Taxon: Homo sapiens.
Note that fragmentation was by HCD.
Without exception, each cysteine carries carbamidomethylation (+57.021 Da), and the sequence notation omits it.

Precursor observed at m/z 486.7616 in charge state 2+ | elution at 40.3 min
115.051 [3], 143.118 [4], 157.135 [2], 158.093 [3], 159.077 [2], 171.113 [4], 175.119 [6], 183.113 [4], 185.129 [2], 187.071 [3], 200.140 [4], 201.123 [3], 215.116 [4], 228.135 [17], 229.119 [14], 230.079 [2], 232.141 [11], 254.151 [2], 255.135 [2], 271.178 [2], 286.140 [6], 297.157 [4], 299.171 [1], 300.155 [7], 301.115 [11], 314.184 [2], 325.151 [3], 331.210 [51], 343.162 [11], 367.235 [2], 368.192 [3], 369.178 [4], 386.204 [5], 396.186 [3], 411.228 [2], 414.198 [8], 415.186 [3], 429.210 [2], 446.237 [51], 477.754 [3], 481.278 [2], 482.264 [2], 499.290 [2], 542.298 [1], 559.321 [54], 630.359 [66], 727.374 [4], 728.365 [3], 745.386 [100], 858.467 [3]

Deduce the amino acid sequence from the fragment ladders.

Given a precursor m/z of 486.7616 and a charge of 2+, the neutral mass equals 971.509 Da.

y ions, from the C-terminus, starting at water plus a proton (19.018):
y1 175.119: +156.101 = R
y2 232.141: +57.022 = G
y3 331.210: +99.069 = V
y4 446.237: +115.027 = D
y5 559.321: +113.084 = L/I
y6 630.359: +71.038 = A
y7 745.386: +115.027 = D
y8 858.467: +113.081 = L/I
From the last y ion up to MH+: 114.05 = a mass that would fit N, or G + G

Stepping through the b ions from the N-terminus, beginning from a proton (1.007):
b? 115.051: +114.044 = a mass that would fit N, or G + G
b? 228.135: +113.084 = L/I
b? 343.162: +115.027 = D
b? 414.198: +71.036 = A

Partial sequence: <gap 114.044>LDALDVGR. Any L could be I.

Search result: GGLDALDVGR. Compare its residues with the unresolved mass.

114.044: GG, 114.043 by calculation
Total: 971.504 Da calculated, 971.509 Da from the precursor.

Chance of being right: 99%
Marked peaks:
* 115.051 = b2
* 143.118 = int GL-CO
* 157.135 = int AL-CO
* 158.093 = y1-NH3
* 159.077 = int DA-CO
* 171.113 = int GL
* 175.119 = y1
* 185.129 = int AL
* 187.071 = int DA
* 200.140 = a3
* 201.123 = int LD-CO
* 215.116 = y2-NH3
* 228.135 = b3
* 229.119 = int LD
* 232.141 = y2
* 286.140 = int GLD
* 300.155 = int LDA
* 314.184 = y3-NH3
* 325.151 = b4-H2O
* 331.210 = y3
* 343.162 = b4
* 386.204 = a5
* 396.186 = b5-H2O
* 414.198 = b5
* 415.186 = int DALD
* 429.210 = y4-NH3
* 446.237 = y4
* 477.754 = precursor-H2O++
* 542.298 = y5-NH3
* 559.321 = y5
* 630.359 = y6
* 727.374 = y7-H2O
* 728.365 = y7-NH3
* 745.386 = y7
* 858.467 = y8